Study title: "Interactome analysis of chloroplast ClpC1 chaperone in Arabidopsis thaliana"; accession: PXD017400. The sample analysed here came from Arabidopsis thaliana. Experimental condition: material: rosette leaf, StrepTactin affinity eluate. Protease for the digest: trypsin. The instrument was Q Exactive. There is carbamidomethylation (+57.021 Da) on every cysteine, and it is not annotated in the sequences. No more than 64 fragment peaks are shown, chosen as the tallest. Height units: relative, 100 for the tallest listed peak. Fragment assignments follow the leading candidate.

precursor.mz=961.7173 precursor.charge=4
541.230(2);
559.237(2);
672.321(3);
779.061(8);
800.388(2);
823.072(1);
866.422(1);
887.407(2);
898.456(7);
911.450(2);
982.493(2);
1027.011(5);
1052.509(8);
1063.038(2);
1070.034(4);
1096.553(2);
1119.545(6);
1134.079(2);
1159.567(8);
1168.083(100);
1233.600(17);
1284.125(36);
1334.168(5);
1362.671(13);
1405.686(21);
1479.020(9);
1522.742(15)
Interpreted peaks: 911.45 [y8+] | 982.49 [y9+] | 898.46 [y15++] | 1027.01 [y17++] | 1119.55 [y19++] | 1168.08 [y20++] | 779.06 [y20+++] | 1233.60 [y21++] | 1284.13 [y22++] | 1405.69 [y25++] | 1522.74 [y27++] | 559.24 [b6+] | 672.32 [b7+] | 800.39 [b8+] | 887.41 [b9+] | 1159.57 [y20-NH3++] | 541.23 [b6-H2O+]
Peptide call: SAAEEALQSFSGVTMPNAEQPFRLNWASFSTGEKR
ID confidence: 0.90
Calculated monoisotopic mass: 3842.8322 Da; Matched intensity: 84%; Cleavages seen: 13 of 34; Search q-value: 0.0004; Observed mass: 3842.840 Da; Stretches of unproven order: S1-A6, S11-V13, N17-A18, E19-Q20, P21-W26, S28-R35